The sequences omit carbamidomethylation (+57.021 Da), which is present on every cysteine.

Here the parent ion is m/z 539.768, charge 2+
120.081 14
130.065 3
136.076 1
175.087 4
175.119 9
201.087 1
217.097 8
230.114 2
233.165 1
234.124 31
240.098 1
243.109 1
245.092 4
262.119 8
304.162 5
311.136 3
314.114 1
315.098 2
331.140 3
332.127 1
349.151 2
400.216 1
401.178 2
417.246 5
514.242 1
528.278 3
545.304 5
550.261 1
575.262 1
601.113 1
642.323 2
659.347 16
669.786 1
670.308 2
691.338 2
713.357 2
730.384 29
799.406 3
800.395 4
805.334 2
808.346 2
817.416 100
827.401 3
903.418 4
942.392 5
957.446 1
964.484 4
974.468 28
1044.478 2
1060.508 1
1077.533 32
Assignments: y1 +R (175.119); y2 +E (304.162); y3 +L (417.246); y4 +Q (545.304); y5 +N (659.347); y6 +A (730.384); y7 +S (817.416); y8 +F (964.484); b2 +NF (262.119); b3 +S (349.151); y3-NH3 (400.216); y4-NH3 (528.278); y5-NH3 (642.323); y6-NH3 (713.357); y7-H2O (799.406); y7-NH3 (800.395); b2-NH3 (245.092); b3-H2O (331.140); b3-NH3 (332.127); a2 (234.124); NQ internal (243.109); SANQ internal (401.178); imm. F (120.081)
Best candidate: NFSANQLER (99%)
Explained intensity: 68%
Bond coverage: 8 of 8
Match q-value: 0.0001
From protein: Cilia- and flagella-associated protein 126 (g.21123, A0A1B6GPG5)
Neutral mass: 1077.521 Da
Residues whose order the peaks leave open: none

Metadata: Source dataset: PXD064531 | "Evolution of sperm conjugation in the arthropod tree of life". Conditions of this sample: organism: Cuerna striata; material: spermatostyles (pooled from several males); extract: SDS-PAGE gel slice, in-gel tryptic digest; fraction: gel slice 3. Proteins were proteolysed with trypsin. These spectra were measured on Orbitrap Fusion Lumos.